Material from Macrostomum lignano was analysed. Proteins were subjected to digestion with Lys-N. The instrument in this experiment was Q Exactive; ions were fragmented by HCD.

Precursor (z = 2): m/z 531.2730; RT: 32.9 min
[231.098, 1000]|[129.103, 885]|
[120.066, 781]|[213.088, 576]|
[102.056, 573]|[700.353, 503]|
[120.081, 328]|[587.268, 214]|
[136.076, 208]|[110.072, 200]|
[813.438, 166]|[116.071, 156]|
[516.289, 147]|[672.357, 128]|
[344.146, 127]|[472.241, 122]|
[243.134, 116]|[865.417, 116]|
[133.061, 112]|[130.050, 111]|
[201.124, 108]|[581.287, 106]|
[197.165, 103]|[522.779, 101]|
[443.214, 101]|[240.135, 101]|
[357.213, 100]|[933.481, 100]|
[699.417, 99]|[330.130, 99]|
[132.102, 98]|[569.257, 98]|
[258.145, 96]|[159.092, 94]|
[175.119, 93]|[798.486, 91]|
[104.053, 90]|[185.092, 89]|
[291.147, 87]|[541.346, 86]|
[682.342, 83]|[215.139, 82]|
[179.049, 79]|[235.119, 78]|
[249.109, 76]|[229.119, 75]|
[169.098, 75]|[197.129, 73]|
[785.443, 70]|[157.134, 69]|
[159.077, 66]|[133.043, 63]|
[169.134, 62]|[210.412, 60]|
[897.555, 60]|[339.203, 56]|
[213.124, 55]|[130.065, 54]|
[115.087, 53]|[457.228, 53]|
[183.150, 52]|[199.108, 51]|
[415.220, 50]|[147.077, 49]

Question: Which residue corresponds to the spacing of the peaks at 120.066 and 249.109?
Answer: Spacing 129.043 -> glutamate (E), residue mass 129.043.

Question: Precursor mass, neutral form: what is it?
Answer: 1060.531 Da, obtained as 2 × (m/z − 1.00728).

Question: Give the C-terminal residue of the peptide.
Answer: The residue is threonine (T).

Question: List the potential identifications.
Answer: KEVDDLIET, 0.99

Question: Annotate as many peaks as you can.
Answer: 102.056 is y1-18, 120.066 is y1, 231.098 is y2-18, 240.135 is b2-18, 249.109 is y2, 258.145 is b2, 330.130 is VDD internal, 339.203 is b3-18, 344.146 is EVD internal, 357.213 is b3, 443.214 is VDDL internal, 457.228 is DDLI internal, 472.241 is b4, 569.257 is b5-18, 587.268 is b5, 672.357 is a6, 682.342 is b6-18, 700.353 is b6, 785.443 is a7, 813.438 is b7